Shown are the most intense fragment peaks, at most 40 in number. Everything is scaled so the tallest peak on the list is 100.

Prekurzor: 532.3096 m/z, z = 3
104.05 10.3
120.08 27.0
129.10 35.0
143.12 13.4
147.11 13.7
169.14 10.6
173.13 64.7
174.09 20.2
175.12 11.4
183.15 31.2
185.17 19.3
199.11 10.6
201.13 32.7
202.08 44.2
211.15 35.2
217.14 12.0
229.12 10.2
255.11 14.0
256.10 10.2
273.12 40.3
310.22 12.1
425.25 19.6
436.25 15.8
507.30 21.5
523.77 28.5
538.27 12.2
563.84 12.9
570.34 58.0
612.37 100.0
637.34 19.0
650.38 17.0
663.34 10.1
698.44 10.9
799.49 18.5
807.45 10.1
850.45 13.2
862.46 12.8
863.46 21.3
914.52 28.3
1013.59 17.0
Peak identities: 174.09 a2 | 175.12 y1 | 183.15 int(PL-CO) | 202.08 b2 | 211.15 int(PL) | 255.11 b3-H2O | 256.10 b3-NH3 | 273.12 b3 | 310.22 int(VPL) | 425.25 int(PLVD) | 507.30 y9^2 | 563.84 y10^2 | 570.34 y5 | 612.37 y11^2 | 698.44 y6 | 799.49 y7 | 914.52 y8 | 1013.59 y9
Possible sequences:
  NSAVPLVDTKPLNAR (99%)
Modifications: none; Formula: C69H119N21O22; Calculated mass: 1593.8839 Da; Bond coverage: 10 of 14; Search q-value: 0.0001; From protein: 2,3,4,5-tetrahydropyridine-2,6-dicarboxylate N-acetyltransferase (dapD, A0AAW9JUV0); Species: Carnobacterium maltaromaticum; Neutral mass: 1593.907 Da; Stretches of unproven order: N1-S2, P11-A14

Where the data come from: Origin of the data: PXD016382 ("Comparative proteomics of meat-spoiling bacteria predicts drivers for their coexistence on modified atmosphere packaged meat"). The sample was digested using trypsin. How were the spectra acquired? On Q Exactive HF-X, using HCD.